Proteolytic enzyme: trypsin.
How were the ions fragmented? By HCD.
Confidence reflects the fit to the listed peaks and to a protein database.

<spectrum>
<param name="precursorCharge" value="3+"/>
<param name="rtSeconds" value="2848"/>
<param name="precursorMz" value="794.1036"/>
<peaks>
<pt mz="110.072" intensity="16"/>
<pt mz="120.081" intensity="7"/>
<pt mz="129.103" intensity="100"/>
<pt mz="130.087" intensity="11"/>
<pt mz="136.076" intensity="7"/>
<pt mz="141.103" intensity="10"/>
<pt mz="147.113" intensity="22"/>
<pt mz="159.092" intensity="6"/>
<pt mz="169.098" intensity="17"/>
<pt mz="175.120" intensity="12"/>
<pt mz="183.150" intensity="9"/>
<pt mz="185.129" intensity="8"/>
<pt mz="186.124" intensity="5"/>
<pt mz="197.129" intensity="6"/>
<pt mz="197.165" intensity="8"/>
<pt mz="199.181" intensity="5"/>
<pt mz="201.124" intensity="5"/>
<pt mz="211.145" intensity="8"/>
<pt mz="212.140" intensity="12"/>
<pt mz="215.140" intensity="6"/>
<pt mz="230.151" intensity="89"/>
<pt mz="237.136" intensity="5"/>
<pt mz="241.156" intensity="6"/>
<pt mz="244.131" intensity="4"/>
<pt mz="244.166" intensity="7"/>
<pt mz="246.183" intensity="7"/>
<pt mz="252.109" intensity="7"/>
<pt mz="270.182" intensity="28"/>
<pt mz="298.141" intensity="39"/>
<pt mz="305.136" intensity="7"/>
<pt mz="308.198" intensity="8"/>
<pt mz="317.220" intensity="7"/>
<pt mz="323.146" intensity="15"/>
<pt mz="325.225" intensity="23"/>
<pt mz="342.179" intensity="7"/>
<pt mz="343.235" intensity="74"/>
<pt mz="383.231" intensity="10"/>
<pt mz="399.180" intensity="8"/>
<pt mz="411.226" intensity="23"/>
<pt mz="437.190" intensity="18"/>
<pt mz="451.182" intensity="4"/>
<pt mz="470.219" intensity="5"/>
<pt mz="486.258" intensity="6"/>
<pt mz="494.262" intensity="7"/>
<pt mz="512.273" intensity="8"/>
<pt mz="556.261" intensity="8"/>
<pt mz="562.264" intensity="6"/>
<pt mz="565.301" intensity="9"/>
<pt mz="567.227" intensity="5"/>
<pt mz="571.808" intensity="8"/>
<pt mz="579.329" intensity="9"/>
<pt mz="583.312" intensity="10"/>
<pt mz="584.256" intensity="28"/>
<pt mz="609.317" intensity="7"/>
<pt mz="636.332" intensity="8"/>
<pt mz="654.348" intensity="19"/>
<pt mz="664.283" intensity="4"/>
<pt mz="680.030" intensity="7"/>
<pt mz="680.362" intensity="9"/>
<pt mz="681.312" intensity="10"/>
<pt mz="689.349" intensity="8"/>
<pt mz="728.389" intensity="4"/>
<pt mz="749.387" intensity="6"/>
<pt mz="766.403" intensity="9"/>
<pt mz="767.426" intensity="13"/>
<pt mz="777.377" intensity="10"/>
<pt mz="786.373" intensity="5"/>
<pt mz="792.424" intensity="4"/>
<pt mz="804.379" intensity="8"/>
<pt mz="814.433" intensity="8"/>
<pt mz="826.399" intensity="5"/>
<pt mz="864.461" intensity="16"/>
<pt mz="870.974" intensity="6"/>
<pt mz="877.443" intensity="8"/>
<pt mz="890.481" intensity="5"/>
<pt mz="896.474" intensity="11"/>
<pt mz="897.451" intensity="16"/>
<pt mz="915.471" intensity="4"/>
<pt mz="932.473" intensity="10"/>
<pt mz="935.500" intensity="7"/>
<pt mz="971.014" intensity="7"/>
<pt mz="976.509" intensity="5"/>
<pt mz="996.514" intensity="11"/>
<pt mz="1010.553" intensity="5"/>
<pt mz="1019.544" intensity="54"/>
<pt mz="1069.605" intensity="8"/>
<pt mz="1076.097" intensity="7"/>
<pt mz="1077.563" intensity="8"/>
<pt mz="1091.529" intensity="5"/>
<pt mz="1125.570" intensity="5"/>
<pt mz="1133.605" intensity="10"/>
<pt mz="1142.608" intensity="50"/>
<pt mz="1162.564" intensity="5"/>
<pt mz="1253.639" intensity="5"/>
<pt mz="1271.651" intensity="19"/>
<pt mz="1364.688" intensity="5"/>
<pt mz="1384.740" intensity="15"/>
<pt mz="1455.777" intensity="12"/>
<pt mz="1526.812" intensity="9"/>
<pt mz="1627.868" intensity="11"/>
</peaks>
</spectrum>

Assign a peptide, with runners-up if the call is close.
TKIPAEITAALEPIKDNEEAVK
Reliability: 99%

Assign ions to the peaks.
{"y1-H2O": 129.10, "y1-NH3": 130.09, "int. PA-CO": 141.10, "y1": 147.11, "int. PA": 169.10, "int. IP-CO": 183.15, "int. AL": 185.13, "int. IT-H2O": 197.13, "int. IP": 211.15, "b2-H2O": 212.14, "int. IT": 215.14, "b2": 230.15, "int. KD": 244.13, "y2": 246.18, "int. PAE": 298.14, "y3": 317.22, "b3-H2O": 325.23, "b3": 343.24, "int. IPAE": 411.23, "int. PAEIT": 512.27, "y10++": 571.81, "int. PAEITA": 583.31, "y11++": 636.33, "y19+++": 680.03, "y19+++ isotope": 680.36, "y6": 689.35, "y13++": 728.39, "y7-H2O": 786.37, "y7": 804.38, "y15++": 814.43, "y16++": 870.97, "y8": 932.47, "y17++": 935.50, "y18++": 971.01, "y19++": 1019.54, "y10": 1142.61, "y11-H2O": 1253.64, "y11": 1271.65, "y12": 1384.74, "y13": 1455.78, "y14": 1526.81, "y15": 1627.87}